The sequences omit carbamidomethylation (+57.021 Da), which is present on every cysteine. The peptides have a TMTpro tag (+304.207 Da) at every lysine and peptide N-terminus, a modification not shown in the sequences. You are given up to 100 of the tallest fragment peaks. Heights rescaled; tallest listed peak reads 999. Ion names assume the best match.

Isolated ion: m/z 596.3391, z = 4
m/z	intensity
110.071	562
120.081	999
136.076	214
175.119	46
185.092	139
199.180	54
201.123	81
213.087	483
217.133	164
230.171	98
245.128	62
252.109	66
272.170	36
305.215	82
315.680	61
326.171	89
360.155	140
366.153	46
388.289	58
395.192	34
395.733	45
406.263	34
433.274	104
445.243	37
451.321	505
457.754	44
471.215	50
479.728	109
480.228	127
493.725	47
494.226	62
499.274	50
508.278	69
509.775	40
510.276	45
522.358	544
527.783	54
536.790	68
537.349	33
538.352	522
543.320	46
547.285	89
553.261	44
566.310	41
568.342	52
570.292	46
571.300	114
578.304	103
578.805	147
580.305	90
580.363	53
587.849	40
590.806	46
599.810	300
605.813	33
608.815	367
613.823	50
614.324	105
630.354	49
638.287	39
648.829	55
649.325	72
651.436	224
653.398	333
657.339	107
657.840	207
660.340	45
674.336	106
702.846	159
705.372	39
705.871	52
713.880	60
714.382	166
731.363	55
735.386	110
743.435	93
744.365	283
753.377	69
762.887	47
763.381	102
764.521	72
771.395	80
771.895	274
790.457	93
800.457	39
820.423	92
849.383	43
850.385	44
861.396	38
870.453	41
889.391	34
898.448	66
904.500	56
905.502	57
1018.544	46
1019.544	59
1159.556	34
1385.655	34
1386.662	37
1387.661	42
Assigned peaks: 110.071 = immonium H, 538.352 = y2, 451.321 = y1, 608.815 = b11^2, 599.810 = b11-H2O^2, 744.365 = b14-H2O^2, 651.436 = y3, 702.846 = b13^2, 571.300 = b10-H2O^2, 674.336 = b12^2, 743.435 = b4, 580.305 = b10^2, 305.215 = whole tag, 764.521 = y4, 508.278 = b8^2, 753.377 = b14^2, 536.790 = b9^2, 315.680 = b3^2, 527.783 = b9-H2O^2, 499.274 = b8-H2O^2, 630.354 = b3, 543.320 = b2, 457.754 = b7^2, 800.457 = b5, 406.263 = b1
Possible peptides:
#1 THSLGGGTGSGMGTLLISK (likely, 65%)
#2 THSLGGGTGSGMGTLLLSK (unlikely, 35%)
Leucine and isoleucine cannot be told apart here.
Measured neutral mass: 2381.327 Da

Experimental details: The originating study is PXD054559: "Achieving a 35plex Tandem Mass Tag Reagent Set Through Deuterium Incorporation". The sample was taken from Homo sapiens. Sample details: material: cells. Protease: trypsin. Frag. method: HCD.